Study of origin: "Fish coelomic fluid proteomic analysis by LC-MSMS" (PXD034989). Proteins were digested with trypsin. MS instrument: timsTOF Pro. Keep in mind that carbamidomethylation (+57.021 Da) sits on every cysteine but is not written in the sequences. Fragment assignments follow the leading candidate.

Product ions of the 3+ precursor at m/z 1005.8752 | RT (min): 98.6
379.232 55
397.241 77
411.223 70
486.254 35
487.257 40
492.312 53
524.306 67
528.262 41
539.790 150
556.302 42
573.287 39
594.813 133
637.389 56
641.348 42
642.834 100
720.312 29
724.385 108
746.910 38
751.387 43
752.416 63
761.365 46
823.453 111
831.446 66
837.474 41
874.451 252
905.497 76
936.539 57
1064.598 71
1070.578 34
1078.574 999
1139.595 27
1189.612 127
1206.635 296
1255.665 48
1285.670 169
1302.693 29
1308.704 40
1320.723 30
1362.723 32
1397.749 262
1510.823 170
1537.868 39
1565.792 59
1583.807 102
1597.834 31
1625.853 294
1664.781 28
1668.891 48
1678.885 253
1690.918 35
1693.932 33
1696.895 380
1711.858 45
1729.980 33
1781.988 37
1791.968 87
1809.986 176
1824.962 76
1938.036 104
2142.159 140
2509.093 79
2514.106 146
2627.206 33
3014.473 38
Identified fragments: internal SLPV 397.241 | internal PVVD 411.223 | b4 486.254 | internal PVVDL 524.306 | y10^2 539.790 | b5 573.287 | y11-H2O^2 594.813 | internal PVVDLI 637.389 | b12^2 642.834 | y6 724.385 | b14-H2O^2 746.910 | b7 761.365 | y7 837.474 | b8 874.451 | b17^2 905.497 | b10 1070.578 | y10 1078.574 | y11-NH3 1189.612 | y11 1206.635 | y12-NH3 1302.693 | b13 1397.749 | b14 1510.823 | b15 1625.853 | a16 1668.891 | b16-H2O 1678.885 | b16 1696.895 | a17 1781.988 | b17-H2O 1791.968 | b17 1809.986 | b18 1938.036 | y20 2142.159
Top candidate: DKEISTSLPVVDLIDAIQPGSISYDLVK - 0.99
Modifications: none
Elemental formula: C135H223N31O46
Calculated mass: 3014.6063 Da
Cleavages seen: 14 of 27
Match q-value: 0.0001
Precursor neutral mass: 3014.604 Da